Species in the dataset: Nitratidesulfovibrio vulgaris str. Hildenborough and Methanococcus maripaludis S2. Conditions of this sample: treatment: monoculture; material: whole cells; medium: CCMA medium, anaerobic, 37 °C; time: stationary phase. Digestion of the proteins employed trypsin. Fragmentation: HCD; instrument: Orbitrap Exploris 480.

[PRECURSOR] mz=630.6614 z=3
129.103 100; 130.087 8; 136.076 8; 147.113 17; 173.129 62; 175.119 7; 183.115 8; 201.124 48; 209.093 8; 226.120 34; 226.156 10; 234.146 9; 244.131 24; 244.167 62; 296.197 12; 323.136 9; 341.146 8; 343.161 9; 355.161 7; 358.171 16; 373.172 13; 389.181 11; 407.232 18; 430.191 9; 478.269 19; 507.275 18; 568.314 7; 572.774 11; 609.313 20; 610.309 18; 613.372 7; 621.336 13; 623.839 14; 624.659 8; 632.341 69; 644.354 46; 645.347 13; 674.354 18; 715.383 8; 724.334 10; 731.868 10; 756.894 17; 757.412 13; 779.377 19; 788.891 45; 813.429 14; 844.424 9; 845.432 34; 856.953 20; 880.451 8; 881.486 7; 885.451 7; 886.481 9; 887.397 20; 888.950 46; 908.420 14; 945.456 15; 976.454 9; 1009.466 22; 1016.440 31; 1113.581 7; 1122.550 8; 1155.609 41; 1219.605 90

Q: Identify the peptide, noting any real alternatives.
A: LSINDKPITEM(+15.99)PQYPK
Confidence: 0.99

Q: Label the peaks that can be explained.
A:
* 129.103 = y1-H2O
* 1219.605 = y10
* 632.341 = y5
* 173.129 = a2
* 244.167 = y2
* 201.124 = b2
* 888.950 = y15 2+
* 788.891 = y13 2+
* 1155.609 = y10-CH4SO
* 845.432 = y14 2+
* 226.120 = internal-PQ
* 244.131 = internal-DK
* 1009.466 = y8
* 856.953 = y15-CH4SO 2+
* 779.377 = y6
* 407.232 = y3
* 674.354 = y11 2+
* 610.309 = y10 2+
* 756.894 = y13-CH4SO 2+
* 147.113 = y1
* 358.171 = internal-NDK
* 908.420 = y7
* 813.429 = y14-CH4SO 2+
* 296.197 = b3-H2O
* 389.181 = internal-PQY
* 731.868 = y12 2+
* 226.156 = y2-H2O
* 343.161 = internal-IND
* 844.424 = y7-CH4SO
* 136.076 = Y immonium
* 1122.550 = y9
* 624.659 = prec-H2O 3+
* 183.115 = b2-H2O
* 715.383 = y6-CH4SO
* 130.087 = y1-NH3

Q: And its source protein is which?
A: Tungsten containing formylmethanofuran dehydrogenase, subunit F (fwdF, Q6LXV1, Methanococcus maripaludis), residues 88 to 103.

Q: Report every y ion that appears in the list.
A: y1, y2, y3, y5, y6, y7, y8, y9, y10, y11, y12, y13, y14 and y15.